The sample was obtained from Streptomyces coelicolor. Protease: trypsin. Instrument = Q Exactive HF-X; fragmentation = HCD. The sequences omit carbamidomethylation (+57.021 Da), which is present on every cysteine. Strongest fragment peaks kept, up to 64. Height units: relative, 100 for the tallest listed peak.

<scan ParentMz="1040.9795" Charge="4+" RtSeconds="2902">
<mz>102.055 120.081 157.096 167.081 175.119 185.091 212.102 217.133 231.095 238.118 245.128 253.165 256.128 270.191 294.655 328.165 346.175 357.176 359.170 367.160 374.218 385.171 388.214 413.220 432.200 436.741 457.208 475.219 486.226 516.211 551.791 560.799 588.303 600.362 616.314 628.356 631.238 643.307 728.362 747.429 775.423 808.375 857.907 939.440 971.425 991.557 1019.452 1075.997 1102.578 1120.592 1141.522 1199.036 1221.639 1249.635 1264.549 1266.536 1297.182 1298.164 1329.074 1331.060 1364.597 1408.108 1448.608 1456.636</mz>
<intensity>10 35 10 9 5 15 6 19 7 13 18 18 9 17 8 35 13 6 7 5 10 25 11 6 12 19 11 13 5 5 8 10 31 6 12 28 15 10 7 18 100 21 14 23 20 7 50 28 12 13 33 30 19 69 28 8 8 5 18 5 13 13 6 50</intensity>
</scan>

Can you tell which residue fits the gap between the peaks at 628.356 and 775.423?
The gap comes to 147.067. The residue that fits is phenylalanine (F), residue mass 147.068.

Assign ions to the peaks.
y1 +R: 175.119
y3 +PC: 432.200
y4 +R: 588.303
y4^2: 294.655
y8^2: 486.226
y12^2: 643.307
y13^2 +K(ac): 728.362
y14^2 +C: 808.375
y15^2 +V: 857.907
y16^2 +Y: 939.440
y17^2 +C: 1019.452
y18^2 +L: 1075.997
y19^2 +M: 1141.522
y20^2 +D: 1199.036
y21^2 +M: 1264.549
y22^2 +E: 1329.074
y23^2 +A: 1364.597
y24^2 +S: 1408.108
y25^2 +P: 1456.636
y25^3: 971.425
b2 +LR: 270.191
b5 +PNF: 628.356
b6 +F: 775.423
b6^2: 388.214
b7^2 +P: 436.741
b9 +FT: 1120.592
b9^2: 560.799
b10 +E: 1249.635
b2-NH3: 253.165
b9-H2O: 1102.578
b9-H2O^2: 551.791
b10-H2O^2: 616.314
a5: 600.362
a6: 747.429
a10: 1221.639
int(VG): 157.096
int(PS-H2O): 167.081
int(PS): 185.091
int(PN): 212.102
int(FP-CO): 217.133
int(TE): 231.095
int(PSA-H2O): 238.118
int(FP): 245.128
int(PSA): 256.128
int(PFT-H2O): 328.165
int(PFT): 346.175
int(PNF): 359.170
int(EPSA): 385.171
int(PFTE): 475.219
int(PSAEM): 516.211
int(PSAEMD): 631.238
immonium E: 102.055
immonium F: 120.081

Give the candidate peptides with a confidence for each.
LRPNFFPFTEPSAEMDMLCYVCK(ac)GASVGNPDRPCR
P(correct): 99%